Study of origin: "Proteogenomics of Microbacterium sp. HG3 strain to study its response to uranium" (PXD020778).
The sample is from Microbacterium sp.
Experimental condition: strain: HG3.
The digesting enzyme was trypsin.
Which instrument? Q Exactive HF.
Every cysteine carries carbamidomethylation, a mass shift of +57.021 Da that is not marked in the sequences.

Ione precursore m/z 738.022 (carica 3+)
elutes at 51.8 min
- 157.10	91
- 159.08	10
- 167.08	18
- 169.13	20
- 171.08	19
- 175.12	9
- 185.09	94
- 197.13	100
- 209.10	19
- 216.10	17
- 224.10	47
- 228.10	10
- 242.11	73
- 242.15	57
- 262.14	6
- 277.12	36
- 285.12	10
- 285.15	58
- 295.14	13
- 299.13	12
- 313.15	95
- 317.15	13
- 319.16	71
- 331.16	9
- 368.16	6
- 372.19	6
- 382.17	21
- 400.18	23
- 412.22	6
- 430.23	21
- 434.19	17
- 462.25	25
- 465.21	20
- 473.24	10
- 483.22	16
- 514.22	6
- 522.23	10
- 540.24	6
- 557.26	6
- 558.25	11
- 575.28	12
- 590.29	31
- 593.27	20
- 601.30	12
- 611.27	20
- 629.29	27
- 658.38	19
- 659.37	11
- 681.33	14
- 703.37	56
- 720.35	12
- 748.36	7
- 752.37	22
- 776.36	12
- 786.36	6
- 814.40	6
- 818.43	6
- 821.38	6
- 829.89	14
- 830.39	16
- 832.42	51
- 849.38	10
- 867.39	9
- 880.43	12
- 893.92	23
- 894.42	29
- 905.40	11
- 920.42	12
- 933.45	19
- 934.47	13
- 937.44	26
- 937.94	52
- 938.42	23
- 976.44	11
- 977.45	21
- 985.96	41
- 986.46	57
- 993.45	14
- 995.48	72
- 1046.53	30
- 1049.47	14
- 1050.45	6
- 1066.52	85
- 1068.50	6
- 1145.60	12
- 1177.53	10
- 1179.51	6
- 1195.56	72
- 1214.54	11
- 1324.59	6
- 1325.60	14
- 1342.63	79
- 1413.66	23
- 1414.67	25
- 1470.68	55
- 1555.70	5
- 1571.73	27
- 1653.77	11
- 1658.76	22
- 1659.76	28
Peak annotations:
216.10 int. SGA
224.10 int. PSG-18
242.11 int. PSG
242.15 b3
262.14 y2
313.15 int. PSGA
317.15 int. GAST
319.16 y3
400.18 int. PSGAS
434.19 y4
590.29 y5
703.37 y6
814.40 y7-18
829.89 y15^2
830.39 y15^2+i
832.42 y7
893.92 y17^2
894.42 y17^2+i
937.44 y18^2
937.94 y18^2+i
977.45 y19-17^2
985.96 y19^2
986.46 y19^2+i
995.48 y8
1066.52 y9
1195.56 y10
1325.60 y11-17
1342.63 y11
1413.66 y12
1414.67 y12+i
1470.68 y13
1571.73 y14
1658.76 y15
1659.76 y15+i
Suggested sequence: AAVPSGASTGAFEAYELRDGDK - very strong
Mods: none | Formula: C95H146N26O35 | Cleavages seen: 17 of 21 | Neutral mass: 2211.044 Da